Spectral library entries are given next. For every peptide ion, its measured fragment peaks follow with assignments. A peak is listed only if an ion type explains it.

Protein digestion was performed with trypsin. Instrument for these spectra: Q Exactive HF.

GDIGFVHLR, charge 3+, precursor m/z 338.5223
120.081 82 immonium F
175.119 63 y1
288.202 45 y2
425.262 100 y3
524.329 57 y4
728.415 28 y6
Chance of being right: 99%

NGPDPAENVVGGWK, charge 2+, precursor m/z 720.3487
129.103 100 y1-H2O
130.086 18 y1-NH3
147.113 31 y1
159.092 30 immonium W
172.072 13 b2
252.097 28 b3-NH3
269.125 12 b3
270.107 41 internal-GPD
298.141 27 internal-PAE
333.192 14 y2
447.236 63 y4
511.250 26 internal-PAENV
528.780 29 y10++
546.309 44 y5
645.371 17 y6
759.412 26 y7
888.455 21 y8
959.492 31 y9
1056.551 72 y10
Chance of being right: 99%

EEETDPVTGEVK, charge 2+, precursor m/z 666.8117
129.103 61 y1-H2O
147.112 21 y1
187.071 21 internal-GE
197.129 25 internal-PV
213.088 49 internal-DP
231.098 51 a2
241.082 45 b2-H2O
246.184 21 y2
259.091 25 b2
432.248 25 y4
533.293 52 y5
729.409 100 y7
844.433 22 y8
Chance of being right: 99%

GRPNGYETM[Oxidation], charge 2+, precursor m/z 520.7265
136.075 43 immonium Y
166.053 100 y1
197.103 44 b2-NH3
203.102 15 y2-CH4SO
214.130 26 b2
267.100 45 y2
482.249 16 b5
617.314 29 a6
645.301 18 b6
746.356 48 a7
774.350 31 b7
Chance of being right: 99%